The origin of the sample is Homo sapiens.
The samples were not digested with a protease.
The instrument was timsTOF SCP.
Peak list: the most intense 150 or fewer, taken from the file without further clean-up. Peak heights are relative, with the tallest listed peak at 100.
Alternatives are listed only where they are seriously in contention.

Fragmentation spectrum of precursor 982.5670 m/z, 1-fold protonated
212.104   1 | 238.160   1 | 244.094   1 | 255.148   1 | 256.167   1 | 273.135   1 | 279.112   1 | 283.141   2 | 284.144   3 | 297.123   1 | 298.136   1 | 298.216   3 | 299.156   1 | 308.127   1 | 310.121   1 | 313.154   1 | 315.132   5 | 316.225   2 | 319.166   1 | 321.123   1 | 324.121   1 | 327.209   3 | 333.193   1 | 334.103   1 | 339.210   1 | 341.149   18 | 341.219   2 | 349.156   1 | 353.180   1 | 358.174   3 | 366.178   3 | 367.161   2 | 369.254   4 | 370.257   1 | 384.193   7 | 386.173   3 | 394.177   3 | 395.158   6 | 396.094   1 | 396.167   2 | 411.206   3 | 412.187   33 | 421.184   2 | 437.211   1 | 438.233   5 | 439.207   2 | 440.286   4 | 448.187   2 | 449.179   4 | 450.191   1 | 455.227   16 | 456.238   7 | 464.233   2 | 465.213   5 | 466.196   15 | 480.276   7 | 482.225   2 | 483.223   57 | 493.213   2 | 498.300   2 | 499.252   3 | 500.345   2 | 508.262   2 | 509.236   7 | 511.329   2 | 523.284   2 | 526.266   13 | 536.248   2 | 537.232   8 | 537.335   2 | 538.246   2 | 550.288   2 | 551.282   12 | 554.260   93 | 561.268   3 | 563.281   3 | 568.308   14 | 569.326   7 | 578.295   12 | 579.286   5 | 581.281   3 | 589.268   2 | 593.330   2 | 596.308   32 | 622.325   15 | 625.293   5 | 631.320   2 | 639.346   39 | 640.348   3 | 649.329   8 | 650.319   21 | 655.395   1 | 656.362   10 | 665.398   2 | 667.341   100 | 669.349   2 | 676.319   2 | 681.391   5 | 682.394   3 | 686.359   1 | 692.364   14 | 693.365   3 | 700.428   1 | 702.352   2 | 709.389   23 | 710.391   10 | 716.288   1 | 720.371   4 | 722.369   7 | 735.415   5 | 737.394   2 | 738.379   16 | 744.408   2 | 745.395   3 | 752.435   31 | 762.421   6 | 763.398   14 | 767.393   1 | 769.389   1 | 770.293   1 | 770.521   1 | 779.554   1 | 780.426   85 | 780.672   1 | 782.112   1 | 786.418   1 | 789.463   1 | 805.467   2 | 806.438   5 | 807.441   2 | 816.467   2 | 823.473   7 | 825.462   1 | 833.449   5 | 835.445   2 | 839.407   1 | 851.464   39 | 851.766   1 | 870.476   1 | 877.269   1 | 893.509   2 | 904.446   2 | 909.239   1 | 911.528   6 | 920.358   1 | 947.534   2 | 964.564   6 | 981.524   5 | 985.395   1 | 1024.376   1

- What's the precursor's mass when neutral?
  981.560 Da = 1 × (m/z − 1.00728).

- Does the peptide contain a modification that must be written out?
  Negative.

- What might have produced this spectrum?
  {"APNEAALLAL": "99%"}

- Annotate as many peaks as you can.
  212.104 PN internal, 244.094 NE internal, 255.148 a3, 256.167 AAL internal, 283.141 b3, 297.123 NEA-H2O internal, 298.216 y3-H2O, 315.132 NEA internal, 316.225 y3, 341.149 PNE internal, 369.254 AALL internal, 370.257 AALL internal M+1, 384.193 a4, 386.173 NEAA internal, 412.187 b4, 455.227 a5, 456.238 a5 M+1, 465.213 b5-H2O, 466.196 b5-NH3, 483.223 b5, 500.345 y5, 526.266 a6, 536.248 b6-H2O, 537.232 b6-NH3, 554.260 b6, 596.308 PNEAAL internal, 639.346 a7, 640.348 a7 M+1, 649.329 b7-H2O, 650.319 b7-NH3, 667.341 b7, 700.428 y7, 752.435 a8, 762.421 b8-H2O, 763.398 b8-NH3, 780.426 b8, 823.473 a9, 833.449 b9-H2O, 851.464 b9, 893.509 y9-H2O, 911.528 y9, 964.564 precursor-H2O

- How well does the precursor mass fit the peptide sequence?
  Using the theoretical m/z of 982.5568, one obtains an error of +10.4 ppm.

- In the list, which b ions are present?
  b3, b4, b5, b6, b7, b8 and b9.

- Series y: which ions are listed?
  y3, y5, y7 and y9.

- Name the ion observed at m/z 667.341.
  Peak at m/z 667.341, assigned b7: the first 7 residues (APNEAAL), charge 1+.